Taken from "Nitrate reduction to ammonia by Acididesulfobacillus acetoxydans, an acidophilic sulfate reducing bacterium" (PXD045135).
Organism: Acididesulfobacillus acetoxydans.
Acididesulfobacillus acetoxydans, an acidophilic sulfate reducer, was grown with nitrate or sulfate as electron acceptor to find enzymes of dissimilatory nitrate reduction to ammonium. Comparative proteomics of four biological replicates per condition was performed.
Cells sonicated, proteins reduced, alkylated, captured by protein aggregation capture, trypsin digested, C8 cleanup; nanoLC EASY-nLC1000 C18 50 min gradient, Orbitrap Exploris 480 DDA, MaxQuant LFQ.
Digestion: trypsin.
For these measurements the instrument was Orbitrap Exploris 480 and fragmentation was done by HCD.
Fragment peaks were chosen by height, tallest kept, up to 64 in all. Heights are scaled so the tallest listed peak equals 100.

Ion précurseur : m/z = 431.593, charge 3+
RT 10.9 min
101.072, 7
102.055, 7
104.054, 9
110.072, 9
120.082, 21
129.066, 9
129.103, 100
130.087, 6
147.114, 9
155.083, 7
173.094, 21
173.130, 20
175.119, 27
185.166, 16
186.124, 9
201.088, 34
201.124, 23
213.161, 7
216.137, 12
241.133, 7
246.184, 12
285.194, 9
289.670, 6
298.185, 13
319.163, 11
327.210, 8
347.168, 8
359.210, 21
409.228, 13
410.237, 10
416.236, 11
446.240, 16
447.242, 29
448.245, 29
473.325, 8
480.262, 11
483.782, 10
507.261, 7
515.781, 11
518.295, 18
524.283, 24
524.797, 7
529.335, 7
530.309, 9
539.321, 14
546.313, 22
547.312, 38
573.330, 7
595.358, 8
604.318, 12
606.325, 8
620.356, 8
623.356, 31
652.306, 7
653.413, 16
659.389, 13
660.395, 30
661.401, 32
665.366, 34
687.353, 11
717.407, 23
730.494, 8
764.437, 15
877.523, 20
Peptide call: SKTVLVFAKGDK
ID confidence: 99%
Modified residues: none | From protein: Large ribosomal subunit protein uL1 (rplA, A0A8S0X3I8) | Organism: Acididesulfobacillus acetoxydans | Precursor neutral mass: 1291.757 Da | Residues the ladder does not order: S1-K2, T3-V4, A8-K9, G10-D11
Ion assignments:
129.103 → y1-H2O
665.366 → y6
120.082 → immonium F
877.523 → y8
518.295 → y5
764.437 → y7
539.321 → y10++
216.137 → b2
319.163 → y3
147.114 → y1
530.309 → y10-H2O++
529.335 → b5
130.087 → y1-NH3